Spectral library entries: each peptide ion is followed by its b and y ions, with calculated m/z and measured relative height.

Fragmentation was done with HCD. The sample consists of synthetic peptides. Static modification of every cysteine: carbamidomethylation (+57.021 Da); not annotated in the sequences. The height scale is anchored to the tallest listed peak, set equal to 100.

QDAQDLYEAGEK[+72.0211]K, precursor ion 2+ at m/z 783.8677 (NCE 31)
147.113: 35 = y1
244.093: 80 = b2
315.130: 82 = b3
347.229: 86 = y2
443.188: 23 = b4
476.271: 9 = y3
533.293: 58 = y4
558.215: 5 = b5
604.330: 68 = y5
671.299: 3 = b6
719.838: 1 = y12++
733.373: 61 = y6
834.363: 2 = b7
896.436: 100 = y7
963.405: 5 = b8
1009.520: 37 = y8
1034.443: 3 = b9
1091.464: 1 = b10
1124.547: 68 = y9
1220.507: 3 = b11
1252.606: 15 = y10
1323.643: 19 = y11
1420.623: 2 = b12
1438.670: 8 = y12

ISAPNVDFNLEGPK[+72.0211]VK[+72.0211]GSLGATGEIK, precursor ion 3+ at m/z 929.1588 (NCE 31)
147.113: 17 = y1
201.123: 33 = b2
260.197: 35 = y2
272.160: 31 = b3
446.261: 23 = y4
547.309: 24 = y5
582.325: 6 = b6
764.933: 60 = y14++
788.451: 15 = y8
844.420: 10 = b8
875.483: 7 = y9
914.507: 24 = y17++
932.505: 48 = y10
1132.621: 100 = y11
1231.689: 74 = y12
1257.611: 32 = b12

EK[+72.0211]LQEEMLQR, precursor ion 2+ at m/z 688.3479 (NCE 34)
175.119: 100 = y1
303.178: 12 = y2
330.166: 26 = b2
416.262: 15 = y3
547.302: 19 = y4
601.292: 9 = b9++
676.345: 30 = y5
805.387: 44 = y6
933.446: 69 = y7
1046.530: 100 = y8

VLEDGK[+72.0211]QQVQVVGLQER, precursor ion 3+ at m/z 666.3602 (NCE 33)
175.119: 28 = y1
213.160: 30 = b2
304.162: 6 = y2
342.202: 8 = b3
351.201: 4 = y6++
357.687: 5 = b6++
421.716: 12 = b7++
432.220: 13 = y3
457.229: 5 = b4
485.746: 11 = b8++
514.251: 5 = b5
535.280: 7 = b9++
545.304: 13 = y4
599.309: 3 = b10++
602.326: 100 = y5
701.394: 99 = y6
714.367: 18 = b6
800.462: 73 = y7
842.425: 20 = b7
928.521: 73 = y8
970.484: 29 = b8
1027.589: 17 = y9
1069.552: 11 = b9
1155.648: 7 = y10
1197.611: 6 = b10
1283.707: 5 = y11

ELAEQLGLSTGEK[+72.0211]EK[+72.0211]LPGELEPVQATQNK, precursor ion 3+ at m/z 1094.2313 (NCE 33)
147.113: 5 = y1
243.134: 24 = b2
261.156: 10 = y2
314.171: 6 = b3
389.214: 6 = y3
443.214: 4 = b4
443.243: 5 = y8++
490.262: 18 = y4
561.299: 14 = y5
571.272: 8 = b5
684.356: 8 = b6
689.358: 21 = y6
705.865: 23 = y13++
741.378: 10 = b7
762.407: 2 = y14++
788.426: 3 = y7
854.462: 25 = b8
885.479: 100 = y8
941.494: 4 = b9
1014.521: 23 = y9
1127.605: 18 = y10
1228.606: 4 = b12
1256.648: 2 = y11
1313.670: 11 = y12
1355.711: 3 = y24++
1410.722: 98 = y13
1523.806: 8 = y14
1557.764: 7 = b14
1723.922: 2 = y15

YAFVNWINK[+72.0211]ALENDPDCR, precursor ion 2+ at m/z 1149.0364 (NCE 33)
175.119: 32 = y1
235.108: 100 = b2
382.176: 73 = b3
481.245: 17 = b4
595.287: 13 = b5

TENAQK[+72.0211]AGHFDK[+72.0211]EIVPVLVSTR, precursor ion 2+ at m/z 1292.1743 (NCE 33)
175.119: 16 = y1
231.098: 11 = b2
276.167: 4 = y2
345.140: 12 = b3
363.199: 23 = y3
416.178: 15 = b4
462.267: 13 = y4
544.236: 5 = b5
575.351: 16 = y5
744.352: 4 = b6
771.472: 100 = y7
856.473: 6 = y14++
870.541: 28 = y8
920.502: 4 = y16++
983.625: 15 = y9
1009.470: 11 = b9
1020.560: 4 = y17++
1112.667: 12 = y10
1120.108: 4 = y19++
1156.538: 4 = b10
1177.129: 8 = y20++
1271.565: 4 = b11
1312.783: 31 = y11
1427.810: 22 = y12
1471.681: 3 = b12
1574.879: 24 = y13
1600.724: 12 = b13
1711.938: 9 = y14
1713.808: 7 = b14
1768.959: 20 = y15
1812.876: 8 = b15
1839.996: 14 = y16

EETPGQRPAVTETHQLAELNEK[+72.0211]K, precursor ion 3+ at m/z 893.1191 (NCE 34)
147.113: 36 = y1
259.092: 34 = b2
347.229: 100 = y2
641.344: 16 = y10++
767.368: 35 = b14++
831.398: 49 = b15++
832.441: 22 = y6
887.940: 28 = b16++
903.478: 59 = y7
923.458: 27 = b17++
1016.562: 65 = y8
1101.543: 20 = b20++
1144.621: 19 = y9
1159.609: 27 = y20++
1166.580: 45 = b11
1295.623: 30 = b12
1396.670: 47 = b13
1533.729: 21 = b14

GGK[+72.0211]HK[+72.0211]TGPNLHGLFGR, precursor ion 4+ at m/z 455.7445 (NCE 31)
115.050: 29 = b2
175.119: 28 = y1
226.616: 4 = b4++
232.140: 8 = y2
246.650: 1 = y4++
275.161: 5 = y5++
315.166: 13 = b3
326.674: 11 = b5++
337.523: 16 = y9+++
343.690: 30 = y6++
377.198: 20 = b6++
379.209: 21 = y3
390.212: 2 = y11+++
400.232: 12 = y7++
405.709: 23 = b7++
424.555: 6 = b11+++
443.562: 1 = b12+++
452.225: 19 = b4
454.235: 2 = b8++
456.918: 13 = y12+++
481.256: 5 = b13+++
502.604: 22 = y13+++
505.780: 34 = y9++
511.257: 16 = b9++
530.279: 1 = b14+++
534.291: 53 = y10++
549.314: 100 = y5
567.799: 5 = b10++
569.309: 35 = y14+++
584.815: 41 = y11++
588.316: 13 = y15+++
636.328: 6 = b11++
652.341: 7 = b5
664.839: 3 = b12++
684.873: 7 = y12++
686.373: 56 = y6
753.389: 14 = b6
753.402: 14 = y13++
799.457: 17 = y7
810.410: 7 = b7
853.460: 1 = y14++
907.463: 1 = b8
913.500: 7 = y8
1021.506: 5 = b9
1134.590: 1 = b10
1168.622: 1 = y11

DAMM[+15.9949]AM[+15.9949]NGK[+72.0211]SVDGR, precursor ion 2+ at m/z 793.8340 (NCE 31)
175.119: 9 = y1
187.071: 20 = b2
232.140: 100 = y2
318.112: 76 = b3
347.167: 42 = y3
446.236: 18 = y4
465.147: 29 = b4
526.245: 11 = y9++
533.268: 100 = y5
536.184: 11 = b5
683.220: 15 = b6
733.384: 24 = y6
790.405: 31 = y7
904.448: 60 = y8
1051.484: 47 = y9
1054.400: 11 = b9
1122.521: 39 = y10
1269.556: 18 = y11
1400.597: 3 = y12

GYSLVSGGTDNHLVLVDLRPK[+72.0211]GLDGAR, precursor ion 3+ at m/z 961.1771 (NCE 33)
175.119: 12 = y1
221.092: 17 = b2
303.178: 55 = y3
308.124: 44 = b3
421.208: 11 = b4
443.243: 1 = y8++
520.277: 2 = b5
521.294: 1 = y9++
577.836: 68 = y10++
635.349: 3 = y11++
684.883: 3 = y12++
741.425: 6 = y13++
788.426: 20 = y7
790.960: 8 = y14++
847.502: 8 = y15++
885.479: 10 = y8
916.031: 8 = y16++
973.053: 24 = y17++
999.026: 2 = b19++
1030.566: 11 = y18++
1081.090: 7 = y19++
1109.601: 14 = y20++
1138.111: 43 = y21++
1154.664: 27 = y10
1181.627: 100 = y22++
1231.161: 38 = y23++
1232.663: 7 = b23++
1287.703: 3 = y24++
1331.220: 4 = y25++
1400.680: 2 = b14
1727.860: 2 = b17

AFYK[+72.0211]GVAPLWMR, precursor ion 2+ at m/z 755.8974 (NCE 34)
175.119: 20 = y1
219.113: 16 = b2
306.159: 4 = y2
382.176: 4 = b3
492.239: 8 = y3
605.323: 2 = y4
639.314: 2 = b5
702.376: 33 = y5
720.379: 1 = y11++
738.382: 2 = b6
773.413: 36 = y6
872.481: 13 = y7
929.503: 100 = y8
1129.619: 27 = y9
1292.682: 12 = y10

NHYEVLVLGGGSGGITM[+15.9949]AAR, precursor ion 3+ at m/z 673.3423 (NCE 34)
175.119: 98 = y1
246.156: 5 = y2
252.109: 18 = b2
283.142: 4 = y5++
317.193: 10 = y3
378.687: 6 = b6++
415.172: 10 = b3
428.222: 6 = b7++
464.229: 11 = y4
513.274: 4 = b9++
544.215: 24 = b4
565.276: 46 = y5
570.296: 4 = b11++
642.323: 3 = b13++
643.283: 62 = b5
678.360: 11 = y6
688.372: 6 = y15++
735.382: 19 = y7
756.367: 100 = b6
792.403: 30 = y8
855.436: 83 = b7
879.435: 12 = y9
936.457: 9 = y10
968.520: 16 = b8
993.478: 20 = y11
1025.542: 6 = b9
1050.500: 46 = y12
1163.584: 10 = y13

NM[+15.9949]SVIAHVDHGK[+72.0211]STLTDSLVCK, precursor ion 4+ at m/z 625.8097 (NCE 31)
147.113: 73 = y1
262.086: 100 = b2
307.143: 5 = y2
349.118: 18 = b3
385.187: 40 = b7++
448.186: 9 = b4
459.891: 23 = b12+++
488.902: 11 = b13+++
518.771: 35 = y9++
522.584: 1 = b14+++
560.279: 22 = b15+++
561.270: 13 = b5
589.275: 14 = b11++
593.961: 2 = b16+++
632.304: 16 = b17+++
632.307: 16 = b6
689.333: 47 = b12++
732.849: 7 = b13++
769.366: 10 = b7
783.372: 13 = b14++
785.375: 57 = b21+++
816.898: 5 = y14++
839.914: 3 = b15++
868.435: 9 = b8
890.438: 7 = b16++
934.962: 14 = y16++
947.952: 8 = b17++
983.461: 4 = b9
991.468: 16 = b18++
1027.023: 3 = y18++
1036.534: 3 = y9
1048.010: 1 = b19++
1120.073: 1 = y20++
1377.658: 4 = b12